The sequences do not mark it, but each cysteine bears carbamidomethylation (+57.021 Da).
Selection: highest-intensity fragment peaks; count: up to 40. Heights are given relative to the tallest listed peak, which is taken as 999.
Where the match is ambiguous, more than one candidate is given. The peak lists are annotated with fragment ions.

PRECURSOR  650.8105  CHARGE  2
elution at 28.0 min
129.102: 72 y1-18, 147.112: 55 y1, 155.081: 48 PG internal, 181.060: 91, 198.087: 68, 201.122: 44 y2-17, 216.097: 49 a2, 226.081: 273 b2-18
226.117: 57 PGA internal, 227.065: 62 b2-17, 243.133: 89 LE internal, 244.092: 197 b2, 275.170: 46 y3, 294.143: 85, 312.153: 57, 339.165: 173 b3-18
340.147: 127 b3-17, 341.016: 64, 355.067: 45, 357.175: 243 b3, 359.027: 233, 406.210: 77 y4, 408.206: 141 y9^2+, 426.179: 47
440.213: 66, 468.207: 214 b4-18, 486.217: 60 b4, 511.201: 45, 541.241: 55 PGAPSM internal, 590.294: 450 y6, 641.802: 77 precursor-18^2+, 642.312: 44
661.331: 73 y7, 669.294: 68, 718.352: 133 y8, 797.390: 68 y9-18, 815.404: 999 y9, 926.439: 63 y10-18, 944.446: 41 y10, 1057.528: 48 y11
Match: QDLEPGAPSMGAK
ID confidence: 99%
Other contenders: none close
Mods: none | Elemental formula: C54H89N15O20S | Calculated monoisotopic mass: 1299.6129 Da | Precursor mass error: -5.0 ppm | Explained intensity: 82% | Bonds covered: 9 of 12 | Species: Homo sapiens | Stretches of unproven order: Q1-D2, P8-S9, G11-A12

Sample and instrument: Taxon: Homo sapiens. MS2 fragmentation method: HCD.